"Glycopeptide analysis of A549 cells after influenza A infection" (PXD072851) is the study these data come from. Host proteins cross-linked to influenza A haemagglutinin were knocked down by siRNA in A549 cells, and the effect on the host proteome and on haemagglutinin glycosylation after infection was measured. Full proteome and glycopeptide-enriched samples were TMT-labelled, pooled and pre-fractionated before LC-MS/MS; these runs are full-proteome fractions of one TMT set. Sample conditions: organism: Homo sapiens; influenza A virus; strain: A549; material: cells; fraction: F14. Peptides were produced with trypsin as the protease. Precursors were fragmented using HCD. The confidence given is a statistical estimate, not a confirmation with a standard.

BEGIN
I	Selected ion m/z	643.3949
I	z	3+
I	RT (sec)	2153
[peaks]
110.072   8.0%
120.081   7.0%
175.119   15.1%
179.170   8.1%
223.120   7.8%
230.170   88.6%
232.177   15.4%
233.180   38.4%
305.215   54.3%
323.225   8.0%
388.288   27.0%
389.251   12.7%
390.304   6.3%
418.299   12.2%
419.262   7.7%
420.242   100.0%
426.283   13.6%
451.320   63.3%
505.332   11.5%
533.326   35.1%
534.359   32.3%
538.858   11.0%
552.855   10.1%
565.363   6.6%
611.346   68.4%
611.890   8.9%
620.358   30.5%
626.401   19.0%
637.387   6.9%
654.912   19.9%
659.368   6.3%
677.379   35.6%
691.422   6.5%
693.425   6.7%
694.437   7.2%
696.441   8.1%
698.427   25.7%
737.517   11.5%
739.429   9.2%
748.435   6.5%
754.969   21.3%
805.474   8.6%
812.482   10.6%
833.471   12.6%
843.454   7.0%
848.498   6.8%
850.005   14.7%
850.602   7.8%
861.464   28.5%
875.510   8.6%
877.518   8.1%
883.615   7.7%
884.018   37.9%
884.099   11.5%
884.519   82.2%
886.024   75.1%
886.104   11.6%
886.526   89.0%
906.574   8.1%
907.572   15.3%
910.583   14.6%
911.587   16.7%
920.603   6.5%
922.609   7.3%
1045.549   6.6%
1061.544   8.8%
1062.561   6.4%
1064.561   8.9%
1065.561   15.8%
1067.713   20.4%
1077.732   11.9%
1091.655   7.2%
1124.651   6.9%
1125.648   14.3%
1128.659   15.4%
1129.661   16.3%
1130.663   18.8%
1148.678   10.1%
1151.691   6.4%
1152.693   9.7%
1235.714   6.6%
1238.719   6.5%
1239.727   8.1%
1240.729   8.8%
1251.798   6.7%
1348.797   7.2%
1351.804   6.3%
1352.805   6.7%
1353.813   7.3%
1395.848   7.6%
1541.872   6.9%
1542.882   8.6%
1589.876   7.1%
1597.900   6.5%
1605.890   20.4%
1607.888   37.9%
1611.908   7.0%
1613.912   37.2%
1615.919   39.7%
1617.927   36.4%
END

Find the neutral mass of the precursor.
Result 1927.163 Da; calc: (m/z − 1.00728) × 3.

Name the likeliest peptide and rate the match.
#1 (tmtpro)-DISGPSPSK(tmtpro)K(tmtpro) (99%)

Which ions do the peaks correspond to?
mz,ion
305.215,whole tag
420.242,b1
451.320,y1
505.332,a2
533.326,b2
534.359,y4^2+
620.358,b3
626.401,y6^2+
637.387,p-18^3+
654.912,y7^2+
659.368,b4-18
677.379,b4
698.427,y8^2+
739.429,b9^2+
754.969,y9^2+
833.471,a6
843.454,b6-18
861.464,b6
883.615,y2
1045.549,b8
1067.713,y4
1251.798,y6
1395.848,y8

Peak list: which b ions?
b1, b2, b3, b4, b6, b8 and b9.

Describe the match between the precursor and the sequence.
Since the calculated m/z is 643.3926, the error works out to +3.6 ppm.